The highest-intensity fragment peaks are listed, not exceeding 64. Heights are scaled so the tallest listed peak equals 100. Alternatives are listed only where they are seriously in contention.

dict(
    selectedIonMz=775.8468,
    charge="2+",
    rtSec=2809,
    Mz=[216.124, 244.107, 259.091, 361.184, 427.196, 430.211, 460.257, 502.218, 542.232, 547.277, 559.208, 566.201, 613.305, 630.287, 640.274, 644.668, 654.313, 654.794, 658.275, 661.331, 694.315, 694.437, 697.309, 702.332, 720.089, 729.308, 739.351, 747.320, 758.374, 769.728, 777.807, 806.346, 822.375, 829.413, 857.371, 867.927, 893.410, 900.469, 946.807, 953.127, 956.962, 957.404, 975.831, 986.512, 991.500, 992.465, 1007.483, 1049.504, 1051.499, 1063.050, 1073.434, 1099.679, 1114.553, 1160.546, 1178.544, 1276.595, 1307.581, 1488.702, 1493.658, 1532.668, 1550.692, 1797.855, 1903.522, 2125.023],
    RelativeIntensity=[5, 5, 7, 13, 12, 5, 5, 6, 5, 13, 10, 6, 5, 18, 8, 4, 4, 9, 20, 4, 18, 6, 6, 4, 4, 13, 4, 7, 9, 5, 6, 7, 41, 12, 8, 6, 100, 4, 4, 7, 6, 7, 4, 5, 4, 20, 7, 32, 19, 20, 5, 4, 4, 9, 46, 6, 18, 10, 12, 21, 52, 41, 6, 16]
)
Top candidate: GWEEGVAQM(ox)SVGQ(deam)R
Confidence: very likely, 95%
PTMs: oxidation on M9 and deamidation on Q13
Theoretical neutral mass: 1549.6831 Da
Precursor error: -2.6 ppm
Backbone bonds with an ion: 11 of 13
Neutral mass: 1549.679 Da
Order taken from the database: G12-R14
Matched peaks:
244.107  b2+
259.091  internal-EE
361.184  y3+
460.257  y4+
547.277  y5+
559.208  b5+
630.287  a6+
640.274  b6-H2O+
658.275  b6+
694.315  y6+
729.308  b7+
747.320  y13++
758.374  y7-CH4SO+
822.375  y7+
829.413  y8-CH4SO+
857.371  b8+
893.410  y8+
992.465  y9+
1049.504  y10+
1073.434  b10-H2O+
1160.546  y11-H2O+
1178.544  y11+
1307.581  y12+
1493.658  y13+

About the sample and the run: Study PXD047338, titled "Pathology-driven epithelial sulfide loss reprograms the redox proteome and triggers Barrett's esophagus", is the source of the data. The sample comes from Homo sapiens. Conditions of this sample: material: esophageal biopsy. Proteolysis was carried out with trypsin. Instrument for these spectra: timsTOF Pro 2.